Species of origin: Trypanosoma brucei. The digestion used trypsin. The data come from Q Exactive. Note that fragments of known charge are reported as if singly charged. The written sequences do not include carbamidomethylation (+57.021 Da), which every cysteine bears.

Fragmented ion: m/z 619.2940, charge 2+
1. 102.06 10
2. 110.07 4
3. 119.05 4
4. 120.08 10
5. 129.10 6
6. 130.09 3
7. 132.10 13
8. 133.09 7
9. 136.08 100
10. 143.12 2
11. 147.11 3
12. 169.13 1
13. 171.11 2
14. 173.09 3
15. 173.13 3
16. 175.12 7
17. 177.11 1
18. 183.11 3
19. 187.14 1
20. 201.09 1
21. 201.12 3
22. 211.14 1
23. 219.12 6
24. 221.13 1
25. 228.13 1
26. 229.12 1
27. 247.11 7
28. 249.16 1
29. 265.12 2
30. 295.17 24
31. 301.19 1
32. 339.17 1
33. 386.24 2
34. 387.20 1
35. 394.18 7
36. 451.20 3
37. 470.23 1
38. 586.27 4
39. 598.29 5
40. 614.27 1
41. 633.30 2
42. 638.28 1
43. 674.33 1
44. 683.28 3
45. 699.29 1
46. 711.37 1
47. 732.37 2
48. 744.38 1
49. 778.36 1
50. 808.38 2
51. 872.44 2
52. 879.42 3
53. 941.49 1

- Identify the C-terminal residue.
  Leucine or isoleucine (L/I).

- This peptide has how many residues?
  The peptide is 10 residues long.

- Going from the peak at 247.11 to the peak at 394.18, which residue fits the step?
  Observed 147.07, residue mass 147.07, matched to phenylalanine (F).

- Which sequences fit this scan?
  M[+15.9949]VFGYSLEYL, 99%

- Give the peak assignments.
  Imm-E (102.06) | Imm-F (120.08) | y1 (132.10) | Imm-Y (136.08) | internal-SL-CO (173.13) | b2-CH4SO (183.11) | internal-SL (201.12) | a2 (219.12) | b2 (247.11) | y2 (295.17) | b4-CH4SO (387.20) | b3 (394.18) | b4 (451.20) | a5 (586.27) | b5 (614.27) | b6-H2O (683.28) | b8-CH4SO (879.42)

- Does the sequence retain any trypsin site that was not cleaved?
  No, none.

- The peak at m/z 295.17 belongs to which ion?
  m/z: 295.17 | Ion: y2 | Description: the last 2 residues (YL), charge 1+

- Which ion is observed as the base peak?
  m/z: 136.08 | Ion: Imm-Y | Description: the immonium ion of tyrosine